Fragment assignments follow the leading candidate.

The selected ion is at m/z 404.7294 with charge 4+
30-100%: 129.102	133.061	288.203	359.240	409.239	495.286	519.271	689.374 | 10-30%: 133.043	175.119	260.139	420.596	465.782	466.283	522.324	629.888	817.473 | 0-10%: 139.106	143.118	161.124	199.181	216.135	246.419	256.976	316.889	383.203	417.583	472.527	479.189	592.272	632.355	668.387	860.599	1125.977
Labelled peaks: 175.119 = y1, 288.203 = y2, 359.240 = y3, 519.271 = y4, 260.139 = y4(2+), 632.355 = y5, 689.374 = y6, 817.473 = y7, 409.239 = y7(2+), 465.782 = y8(2+), 522.324 = y9(2+), 629.888 = y11(2+), 216.135 = internal SK, 133.043 = imm(C(cam)), 466.283 = y8(2+) isotope
Possible peptides:
- DQNSKILKGLC[Carbamidomethyl]ALR, 0.99
Modified residues: carbamidomethylation on C11; Molecular formula: C68H122N22O21S; Intensity explained: 58%; Bond coverage: 10 of 13; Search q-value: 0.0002; Observed mass: 1614.888 Da

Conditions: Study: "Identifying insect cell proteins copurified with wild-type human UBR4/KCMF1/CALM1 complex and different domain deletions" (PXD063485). Source species: Trichoplusia ni. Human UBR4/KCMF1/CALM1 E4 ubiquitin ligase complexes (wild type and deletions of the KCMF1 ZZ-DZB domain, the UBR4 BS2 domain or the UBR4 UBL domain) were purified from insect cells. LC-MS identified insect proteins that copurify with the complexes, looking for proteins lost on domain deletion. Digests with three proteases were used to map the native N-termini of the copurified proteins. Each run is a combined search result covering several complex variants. Conditions of this sample: strain: High Five cells; material: purified recombinant human UBR4/KCMF1/CALM1 complex with copurified insect proteins; extract: HisTrap affinity and size-exclusion purification. The protease here was Asp-N. For these measurements the instrument was Orbitrap Exploris 480 and fragmentation was done by HCD.